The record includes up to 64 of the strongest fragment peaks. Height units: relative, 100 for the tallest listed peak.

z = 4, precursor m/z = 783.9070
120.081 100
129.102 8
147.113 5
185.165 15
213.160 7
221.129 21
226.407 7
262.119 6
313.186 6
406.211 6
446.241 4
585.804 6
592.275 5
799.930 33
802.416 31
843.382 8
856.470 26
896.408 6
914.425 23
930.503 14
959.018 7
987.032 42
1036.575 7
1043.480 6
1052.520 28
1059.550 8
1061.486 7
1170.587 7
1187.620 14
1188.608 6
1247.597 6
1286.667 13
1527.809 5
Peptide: LVDTNGAGDAFVGGFLAQLVQEKPIADC(cam)VK
Posterior probability: 99%
Other candidates: none
PTMs: carbamidomethylation on C28
Formula: C139H222N36O44S
Error: +0.9 ppm
Bond coverage: 16 of 29
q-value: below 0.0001
Precursor neutral mass: 3131.599 Da
Annotated peaks:
120.081 100 immonium F
129.102 8 y1-H2O
147.113 5 y1
185.165 15 a2
213.160 7 b2
221.129 21 ?
226.407 7 ?
262.119 6 internal GGF
313.186 6 internal LAQ
406.211 6 y3
446.241 4 ?
585.804 6 y10-NH3^2
592.275 5 y5
799.930 33 y14^2
802.416 31 y7
843.382 8 b9
856.470 26 y15^2
896.408 6 b10-H2O
914.425 23 b10
930.503 14 y8
959.018 7 ?
987.032 42 y18^2
1036.575 7 y19^2
1043.480 6 b11-H2O
1052.520 28 ?
1059.550 8 y9
1061.486 7 b11
1170.587 7 y10-NH3
1187.620 14 y10
1188.608 6 ?
1247.597 6 ?
1286.667 13 y11
1527.809 5 y13

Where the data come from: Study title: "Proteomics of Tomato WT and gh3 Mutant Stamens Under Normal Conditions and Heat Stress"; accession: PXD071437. The biological source of the sample is Solanum lycopersicum. Recorded for this sample: strain: Micro-Tom; material: stamens from 10 mm floral buds. The protease here was trypsin. Run on Q Exactive.